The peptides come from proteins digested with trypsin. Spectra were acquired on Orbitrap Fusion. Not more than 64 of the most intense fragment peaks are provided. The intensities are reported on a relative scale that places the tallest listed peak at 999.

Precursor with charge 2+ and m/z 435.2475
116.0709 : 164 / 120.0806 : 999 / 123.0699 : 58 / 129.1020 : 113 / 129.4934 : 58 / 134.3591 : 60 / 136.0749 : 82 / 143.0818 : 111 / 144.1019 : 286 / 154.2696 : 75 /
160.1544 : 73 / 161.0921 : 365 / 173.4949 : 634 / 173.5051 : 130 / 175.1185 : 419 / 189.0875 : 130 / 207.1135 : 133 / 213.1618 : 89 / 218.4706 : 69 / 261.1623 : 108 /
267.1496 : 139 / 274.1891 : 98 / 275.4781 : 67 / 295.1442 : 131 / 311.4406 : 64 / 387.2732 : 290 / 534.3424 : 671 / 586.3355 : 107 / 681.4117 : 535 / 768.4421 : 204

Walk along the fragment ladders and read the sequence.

Converting the precursor at m/z 435.2475 (2+) to neutral mass gives 868.480 Da.

y ions: C-terminus first, starting mass water plus a proton (19.018):
y1 175.1185: +156.1007 = R
y2 274.1891: +99.0706 = V
y3 387.2732: +113.0841 = L/I
y4 534.3424: +147.0692 = F
y5 681.4117: +147.0693 = F
y6 768.4421: +87.0304 = S
Final y -> MH+: 101.05 = T

Peptide: TSFFLVR | calculated mass: 868.481 Da. The mass differences alone cannot distinguish L from I.

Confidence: 99%
Fragment ions: 120.08 immonium F; 161.09 a2; 175.12 y1; 189.09 b2; 213.16 int(LV); 261.16 int(FL); 267.15 int(FF-CO); 274.19 y2; 295.14 int(FF); 387.27 y3; 534.34 y4; 681.41 y5; 768.44 y6